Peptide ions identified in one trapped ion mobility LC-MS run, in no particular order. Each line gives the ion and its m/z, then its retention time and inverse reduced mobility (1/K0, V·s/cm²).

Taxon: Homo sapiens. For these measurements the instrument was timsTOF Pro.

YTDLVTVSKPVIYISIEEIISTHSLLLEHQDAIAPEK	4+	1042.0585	105.0	1.181
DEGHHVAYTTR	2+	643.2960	11.4	0.919
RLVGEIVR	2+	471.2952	28.3	0.841
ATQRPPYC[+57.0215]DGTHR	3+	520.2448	14.3	0.812
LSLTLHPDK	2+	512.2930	38.2	0.874
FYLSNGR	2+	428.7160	30.7	0.819
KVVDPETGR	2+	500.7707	12.3	0.821
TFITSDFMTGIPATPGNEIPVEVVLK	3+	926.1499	103.2	1.024
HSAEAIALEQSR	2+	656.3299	27.0	0.940
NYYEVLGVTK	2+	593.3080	52.4	0.911
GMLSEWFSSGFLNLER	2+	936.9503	103.6	1.149
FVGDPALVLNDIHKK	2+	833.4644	55.5	1.172
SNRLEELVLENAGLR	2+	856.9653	70.5	1.108
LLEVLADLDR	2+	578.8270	77.7	0.916
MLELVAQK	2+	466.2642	43.2	0.832
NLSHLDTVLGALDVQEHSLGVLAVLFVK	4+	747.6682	107.5	1.004
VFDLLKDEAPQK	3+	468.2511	50.8	0.800
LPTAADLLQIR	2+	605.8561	76.2	0.937
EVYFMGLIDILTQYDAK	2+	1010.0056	110.4	1.193
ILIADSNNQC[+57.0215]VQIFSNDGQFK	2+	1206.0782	73.5	1.298
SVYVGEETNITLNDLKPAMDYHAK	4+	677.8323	65.8	0.947
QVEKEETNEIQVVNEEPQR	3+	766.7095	37.8	1.012
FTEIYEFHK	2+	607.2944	44.1	0.935
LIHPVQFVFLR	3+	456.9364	71.6	0.792
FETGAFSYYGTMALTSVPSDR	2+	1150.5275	82.8	1.270
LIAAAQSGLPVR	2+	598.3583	47.4	0.902
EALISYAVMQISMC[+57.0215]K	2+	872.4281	85.9	1.139
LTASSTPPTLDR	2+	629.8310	36.1	0.931
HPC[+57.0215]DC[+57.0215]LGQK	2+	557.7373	9.4	0.858
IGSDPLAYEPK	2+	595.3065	46.6	0.929
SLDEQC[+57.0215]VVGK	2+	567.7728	31.0	0.878
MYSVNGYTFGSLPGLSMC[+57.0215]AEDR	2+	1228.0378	86.1	1.284
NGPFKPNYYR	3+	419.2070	28.5	0.770
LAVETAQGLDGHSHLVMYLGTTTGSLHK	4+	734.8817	61.6	0.980
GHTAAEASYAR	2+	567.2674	7.7	0.869
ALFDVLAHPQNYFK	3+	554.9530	82.7	0.908
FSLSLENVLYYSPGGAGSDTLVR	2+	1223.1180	97.8	1.317
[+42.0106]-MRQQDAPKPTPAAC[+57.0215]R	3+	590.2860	31.3	0.857
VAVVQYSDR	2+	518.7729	29.9	0.858
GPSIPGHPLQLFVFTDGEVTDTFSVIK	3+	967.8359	101.6	1.090
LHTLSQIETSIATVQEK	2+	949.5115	59.1	1.173
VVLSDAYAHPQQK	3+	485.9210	31.6	0.832
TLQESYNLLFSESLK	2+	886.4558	80.3	1.146
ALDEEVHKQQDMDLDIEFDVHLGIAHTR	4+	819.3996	69.0	1.033